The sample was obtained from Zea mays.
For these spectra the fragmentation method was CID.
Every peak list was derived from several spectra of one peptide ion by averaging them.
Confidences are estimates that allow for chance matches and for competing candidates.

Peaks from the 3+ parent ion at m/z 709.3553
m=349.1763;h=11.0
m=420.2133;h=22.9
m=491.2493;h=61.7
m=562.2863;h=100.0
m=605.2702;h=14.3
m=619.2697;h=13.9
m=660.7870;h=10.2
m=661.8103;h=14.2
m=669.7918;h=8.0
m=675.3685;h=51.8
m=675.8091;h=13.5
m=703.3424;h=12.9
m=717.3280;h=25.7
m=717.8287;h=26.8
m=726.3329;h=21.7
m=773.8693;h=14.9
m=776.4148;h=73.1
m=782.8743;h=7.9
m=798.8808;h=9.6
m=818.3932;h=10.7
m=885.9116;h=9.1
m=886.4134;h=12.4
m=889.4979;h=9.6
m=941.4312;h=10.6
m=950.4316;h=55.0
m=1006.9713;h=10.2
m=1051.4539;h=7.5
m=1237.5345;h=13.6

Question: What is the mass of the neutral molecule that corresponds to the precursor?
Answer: Neutral mass = 3 × (m/z − 1.00728) = 2125.044 Da.

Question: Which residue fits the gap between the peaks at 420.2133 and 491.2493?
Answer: Gap of 71.0360 observed, consistent with residue mass 71.0371 for alanine (A).

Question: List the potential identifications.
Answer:
  LIESSPHGDDWLTLAAASSR	high

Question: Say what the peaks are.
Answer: {"y3": 349.1763, "y4": 420.2133, "y5": 491.2493, "y6": 562.2863, "y7": 675.3685, "y8": 776.4148, "y9": 889.4979, "y15^2": 798.8808, "y17^2": 885.9116, "y18^2": 950.4316, "y19^2": 1006.9713, "b10": 1051.4539, "b11": 1237.5345, "b11^2": 619.2697, "b12^2": 675.8091, "b13^2": 726.3329, "b14^2": 782.8743, "b15^2": 818.3932, "y18-H2O^2": 941.4312, "b13-H2O^2": 717.3280, "b14-H2O^2": 773.8693, "precursor-H2O^3": 703.3424, "b13-H2O^2 M+1": 717.8287, "y17^2 M+1": 886.4134}

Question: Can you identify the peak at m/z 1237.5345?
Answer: What appears at m/z 1237.5345 is b11, namely the first 11 residues (LIESSPHGDDW), charge 1+.

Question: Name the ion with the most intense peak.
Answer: The ion at m/z 562.2863 is y6, corresponding to the last 6 residues (AAASSR), charge 1+.

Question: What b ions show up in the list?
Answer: b10, b11, b12, b13, b14 and b15.

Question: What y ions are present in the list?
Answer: y3, y4, y5, y6, y7, y8, y9, y15, y17, y18 and y19.